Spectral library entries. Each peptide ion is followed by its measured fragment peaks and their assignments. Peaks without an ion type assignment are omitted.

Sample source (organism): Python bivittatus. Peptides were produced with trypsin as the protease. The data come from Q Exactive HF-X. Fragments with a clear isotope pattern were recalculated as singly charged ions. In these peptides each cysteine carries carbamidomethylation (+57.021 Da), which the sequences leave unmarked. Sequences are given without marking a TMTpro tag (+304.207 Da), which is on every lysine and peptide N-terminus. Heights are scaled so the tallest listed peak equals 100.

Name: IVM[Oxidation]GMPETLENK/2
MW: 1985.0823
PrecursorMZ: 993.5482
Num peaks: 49
227.103 2 internal-PE
304.133 2 internal-VM[Oxidation]G
305.214 35 cleaved tag
310.140 2 internal-PET-H2O
328.150 4 internal-PET
390.303 40 a1
418.298 82 b1
441.235 2 internal-PETL
451.320 26 y1
489.372 28 a2
517.367 43 b2
548.337 3 y2-NH3
565.363 33 y2
570.276 2 internal-PETLE
600.404 14 b3-CH4SO
657.425 19 b4-CH4SO
664.402 11 b3
676.398 3 y3-H2O
684.319 2 internal-PETLEN
694.405 25 y3
721.424 15 b4
788.466 39 b5-CH4SO
807.490 14 y4
824.469 15 a5
852.464 32 b5
891.513 2 y5-NH3
908.537 18 y5
1014.562 7 b7-CH4SO
1019.566 2 y6-H2O
1037.579 3 y6
1078.561 4 b7
1115.615 10 b8-CH4SO
1117.608 6 y7-NH3
1134.632 100 y7
1179.604 4 b8
1228.694 5 b9-CH4SO
1265.673 6 y8
1292.691 3 b9
1304.676 4 y9-H2O
1322.694 20 y9
1357.736 9 b10-CH4SO
1405.730 19 y10-CH4SO
1421.735 4 b10
1469.727 5 y10
1471.781 3 b11-CH4SO
1504.800 22 y11-CH4SO
1535.775 3 b11
1568.796 8 y11
1986.088 53 p
Match confidence: 0.99

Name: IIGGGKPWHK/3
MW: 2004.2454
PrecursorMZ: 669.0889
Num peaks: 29
110.072 8 imm H
294.693 3 y2 2+
305.214 35 cleaved tag
390.304 21 a1
418.299 50 b1
421.198 3 internal-PWH
451.320 42 y1
503.389 2 a2
531.383 17 b2
547.353 2 internal-GGK
588.378 32 y2
604.374 4 internal-GGGK
645.426 3 b4
702.447 4 b5
774.458 7 y3
853.502 2 y4-H2O
871.512 53 y4
1106.754 10 a6
1134.749 30 b6
1303.815 3 y5
1360.833 3 y6
1389.887 9 a8
1417.851 2 y7
1417.876 9 b8
1474.878 18 y8
1526.947 7 a9
1554.941 9 b9
1587.961 23 y9
2005.254 100 p
Match confidence: 0.99

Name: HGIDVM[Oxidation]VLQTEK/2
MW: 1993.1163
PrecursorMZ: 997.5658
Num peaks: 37
110.072 7 imm H
305.215 40 cleaved tag
414.279 42 a1
442.274 90 b1
451.320 77 y1
499.295 40 b2
580.363 34 y2
584.384 27 a3
612.379 43 b3
681.411 59 y3
727.406 100 b4
791.460 5 y4-H2O
792.446 11 y4-NH3
798.480 40 a5
809.470 41 y4
826.475 49 b5
909.512 32 b6-CH4SO
922.553 27 y5
923.557 30 y5 M+1
973.509 11 b6
1008.582 38 b7-CH4SO
1021.622 25 y6
1044.588 16 a7
1072.578 29 b7
1104.660 36 y7-CH4SO
1121.665 25 b8-CH4SO
1168.657 10 y7
1185.658 16 b8
1203.729 33 y8-CH4SO
1249.723 23 y8-H2O
1267.724 13 y8
1318.759 23 y9-CH4SO
1382.760 9 y9
1396.759 5 b10-H2O
1431.839 8 y10-CH4SO
1479.815 12 b11-CH4SO
1488.860 38 y11-CH4SO
Match confidence: 0.99

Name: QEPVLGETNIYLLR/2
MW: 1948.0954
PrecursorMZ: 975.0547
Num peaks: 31
136.076 3 imm Y
175.119 10 y1
271.176 2 y2-NH3
288.202 1 y2
305.214 7 cleaved tag
329.183 1 internal-TNI
401.287 2 y3
405.277 3 a1
433.273 16 b1
534.320 6 a2
562.315 22 b2
564.351 2 y4
659.367 2 b3
730.443 3 a4
758.437 8 b4
774.449 1 y6-NH3
791.478 2 y6
871.521 7 b5
892.524 8 y7
928.541 1 b6
1021.565 2 y8
1057.585 3 b7
1078.589 10 y9
1191.673 7 y10
1272.675 3 b9
1290.748 1 y11
1385.765 2 b10
1387.794 39 y12
1498.824 2 y13-H2O
1516.836 12 y13
1949.101 100 p
Match confidence: 0.99